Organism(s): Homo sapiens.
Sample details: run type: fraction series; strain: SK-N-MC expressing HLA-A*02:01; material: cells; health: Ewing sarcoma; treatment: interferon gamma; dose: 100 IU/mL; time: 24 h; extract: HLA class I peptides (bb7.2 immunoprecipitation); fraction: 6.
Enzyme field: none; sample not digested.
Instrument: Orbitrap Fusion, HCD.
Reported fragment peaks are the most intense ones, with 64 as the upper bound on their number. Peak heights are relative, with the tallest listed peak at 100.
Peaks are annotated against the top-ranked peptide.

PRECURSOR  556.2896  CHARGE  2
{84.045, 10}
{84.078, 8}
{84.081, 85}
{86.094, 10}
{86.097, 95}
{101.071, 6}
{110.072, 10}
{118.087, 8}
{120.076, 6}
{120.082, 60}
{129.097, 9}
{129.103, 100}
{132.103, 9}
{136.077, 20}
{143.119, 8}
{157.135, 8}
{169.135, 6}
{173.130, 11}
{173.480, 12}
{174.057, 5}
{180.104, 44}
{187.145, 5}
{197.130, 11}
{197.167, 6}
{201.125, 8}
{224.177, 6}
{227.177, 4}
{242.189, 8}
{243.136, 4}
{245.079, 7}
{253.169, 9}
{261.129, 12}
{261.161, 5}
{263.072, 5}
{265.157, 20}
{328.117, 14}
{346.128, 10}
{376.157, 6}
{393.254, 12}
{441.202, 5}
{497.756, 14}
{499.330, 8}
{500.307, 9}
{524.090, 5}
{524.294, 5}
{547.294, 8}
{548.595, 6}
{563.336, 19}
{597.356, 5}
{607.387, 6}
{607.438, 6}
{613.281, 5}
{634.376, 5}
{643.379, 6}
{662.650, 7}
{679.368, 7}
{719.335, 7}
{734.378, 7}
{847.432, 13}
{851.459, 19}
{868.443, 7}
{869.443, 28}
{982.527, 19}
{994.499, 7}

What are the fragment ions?
* 118.087 = y(1) +V
* 265.157 = y(2) +F
* 393.254 = y(3) +K
* 607.387 = y(5) +TL
* 851.459 = y(7) +DE
* 261.129 = b(2) +LM[Oxidation]
* 376.157 = b(3) +D
* 719.335 = b(6) +ETL
* 847.432 = b(7) +K
* 994.499 = b(8) +F
* 497.756 = b(8)²⁺
* 197.130 = b(2)-CH4SO
* 441.202 = b(4)-CH4SO
* 524.294 = parent-CH4SO²⁺
* 547.294 = parent-H2O²⁺
* 328.117 = internal-DET-H2O
* 346.128 = internal-DET
* 84.045 = Imm-E-H2O
* 84.081 = Imm-K-NH3
* 86.097 = Imm-L/I
* 120.082 = Imm-F

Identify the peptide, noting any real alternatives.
{"LM[Oxidation]DETLKFV": 0.99}

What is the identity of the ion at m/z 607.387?
It is y(5) at m/z 607.387: the last 5 residues (TLKFV), charge 1+.